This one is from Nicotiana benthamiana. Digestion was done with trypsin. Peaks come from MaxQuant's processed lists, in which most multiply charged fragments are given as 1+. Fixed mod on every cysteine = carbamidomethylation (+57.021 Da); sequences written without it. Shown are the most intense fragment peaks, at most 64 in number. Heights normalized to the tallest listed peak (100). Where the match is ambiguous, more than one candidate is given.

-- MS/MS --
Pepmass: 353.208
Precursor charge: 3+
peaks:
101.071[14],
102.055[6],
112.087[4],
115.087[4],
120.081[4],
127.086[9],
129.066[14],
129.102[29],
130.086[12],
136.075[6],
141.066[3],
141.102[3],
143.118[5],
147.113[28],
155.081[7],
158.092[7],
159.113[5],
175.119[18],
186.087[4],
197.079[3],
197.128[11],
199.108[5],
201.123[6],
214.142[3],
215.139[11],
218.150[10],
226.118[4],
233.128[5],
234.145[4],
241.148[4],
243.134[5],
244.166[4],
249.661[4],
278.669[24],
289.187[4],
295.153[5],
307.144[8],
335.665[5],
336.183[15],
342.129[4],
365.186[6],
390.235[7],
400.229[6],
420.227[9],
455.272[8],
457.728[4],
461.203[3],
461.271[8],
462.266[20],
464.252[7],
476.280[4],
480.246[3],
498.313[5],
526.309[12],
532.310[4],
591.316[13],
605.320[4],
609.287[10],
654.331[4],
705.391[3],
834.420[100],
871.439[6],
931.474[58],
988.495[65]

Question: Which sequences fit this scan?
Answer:
* LRGQAAATAAK 99%

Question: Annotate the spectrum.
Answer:
| m/z | ion |
|---|---|
| 147.113 | y1 |
| 218.150 | y2 |
| 289.187 | y3 |
| 390.235 | y4 |
| 461.271 | y5 |
| 532.310 | y6 |
| 455.272 | b4 |
| 526.309 | b5 |
| 129.102 | y1-18 |
| 130.086 | y1-17 |
| 201.123 | y2-17 |
| 464.252 | y10-17^2+ |
| 127.086 | b2-17^2+ |
| 498.313 | a5 |
| 101.071 | immonium Q |
| 112.087 | immonium R-17 |

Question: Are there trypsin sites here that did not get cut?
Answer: 1 altogether: after R2.

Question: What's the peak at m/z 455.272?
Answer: For m/z 455.272, the assignment is b4: the first 4 residues (LRGQ), charge 1+.

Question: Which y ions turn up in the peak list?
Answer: y1, y2, y3, y4, y5 and y6.

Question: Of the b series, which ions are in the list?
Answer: b4 and b5.